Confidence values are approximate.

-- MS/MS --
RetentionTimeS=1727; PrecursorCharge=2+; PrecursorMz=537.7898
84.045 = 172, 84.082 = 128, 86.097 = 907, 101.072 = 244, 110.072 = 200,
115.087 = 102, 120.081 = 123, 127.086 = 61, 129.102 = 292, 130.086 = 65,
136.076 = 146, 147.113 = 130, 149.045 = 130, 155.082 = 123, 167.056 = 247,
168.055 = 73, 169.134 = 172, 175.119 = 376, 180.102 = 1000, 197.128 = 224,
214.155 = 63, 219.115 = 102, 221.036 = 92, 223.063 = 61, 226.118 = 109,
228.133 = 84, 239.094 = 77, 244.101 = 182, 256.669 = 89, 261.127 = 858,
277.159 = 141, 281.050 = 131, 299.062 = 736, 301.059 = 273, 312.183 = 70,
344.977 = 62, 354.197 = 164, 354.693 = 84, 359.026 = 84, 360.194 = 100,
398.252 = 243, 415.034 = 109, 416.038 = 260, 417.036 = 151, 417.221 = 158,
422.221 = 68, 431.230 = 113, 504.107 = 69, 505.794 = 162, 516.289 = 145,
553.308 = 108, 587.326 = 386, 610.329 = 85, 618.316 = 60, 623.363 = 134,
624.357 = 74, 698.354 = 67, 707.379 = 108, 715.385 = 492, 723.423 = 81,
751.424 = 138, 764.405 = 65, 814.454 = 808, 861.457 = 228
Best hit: LM(+15.99)VQAVNQR (very high, 99%)
Mods: oxidation on M2 | Molecular formula: C44H79N15O14S | Calculated mass: 1073.5652 Da | Precursor mass error: -0.1 ppm | Matched intensity: 40% | Backbone bonds with an ion: 6 of 8 | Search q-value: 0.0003 | From protein: Palladin (PALLD, Q8WX93) | Residues: 1090-1098 | Species: Homo sapiens | Neutral mass: 1073.565 Da
Peak annotations: [(84.045, "Imm-Q-NH3"), (86.097, "Imm-L/I"), (101.072, "Imm-Q"), (175.119, "y1"), (197.128, "b2-CH4SO"), (261.127, "b2"), (360.194, "b3"), (417.221, "y3"), (505.794, "precursor-CH4SO(2+)"), (516.289, "y4"), (587.326, "y5"), (698.354, "y6-NH3"), (715.385, "y6"), (814.454, "y7")]

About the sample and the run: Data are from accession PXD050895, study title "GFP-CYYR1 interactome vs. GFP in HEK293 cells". Taxon: Homo sapiens. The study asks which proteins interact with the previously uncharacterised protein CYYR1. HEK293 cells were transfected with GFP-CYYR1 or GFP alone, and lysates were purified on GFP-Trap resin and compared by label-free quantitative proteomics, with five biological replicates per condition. Digestion enzyme: trypsin. How were the spectra acquired? On Q Exactive HF-X, using HCD.